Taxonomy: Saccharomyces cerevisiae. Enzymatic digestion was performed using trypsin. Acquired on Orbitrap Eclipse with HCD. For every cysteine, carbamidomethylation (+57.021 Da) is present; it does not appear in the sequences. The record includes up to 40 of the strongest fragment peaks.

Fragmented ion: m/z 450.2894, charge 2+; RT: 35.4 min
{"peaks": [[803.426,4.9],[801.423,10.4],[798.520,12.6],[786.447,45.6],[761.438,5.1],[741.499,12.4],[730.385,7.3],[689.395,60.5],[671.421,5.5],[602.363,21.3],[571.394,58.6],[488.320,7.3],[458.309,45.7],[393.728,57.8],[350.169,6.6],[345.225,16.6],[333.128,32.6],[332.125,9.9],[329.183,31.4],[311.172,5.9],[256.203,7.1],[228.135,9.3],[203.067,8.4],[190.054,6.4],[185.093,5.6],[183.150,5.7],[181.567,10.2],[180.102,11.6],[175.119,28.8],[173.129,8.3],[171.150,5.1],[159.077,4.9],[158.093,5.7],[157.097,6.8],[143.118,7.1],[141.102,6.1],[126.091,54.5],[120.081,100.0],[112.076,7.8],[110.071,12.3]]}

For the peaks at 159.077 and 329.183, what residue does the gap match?
A residue mass of 170.106, that of lysine (K) with acetylation, matches the observed gap of 170.106.

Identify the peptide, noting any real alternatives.
TGK[Acetyl]IIAVR
Confidence in the match: very strong
Could also be: nothing close

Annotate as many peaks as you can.
imm. K(ac)-NH3 = 126.091, imm. K(ac) = 143.118, y1-NH3 = 158.093, b2 = 159.077, y1 = 175.119, b3-H2O = 311.172, b3 = 329.183, y3 = 345.225, y4 = 458.309, y5 = 571.394, y6 = 741.499, y7 = 798.520
Likely also present: IPSNSLLR (2+, m/z 450.27): y4 = 488.320, y5 = 602.363, y6 = 689.395, y7 = 786.447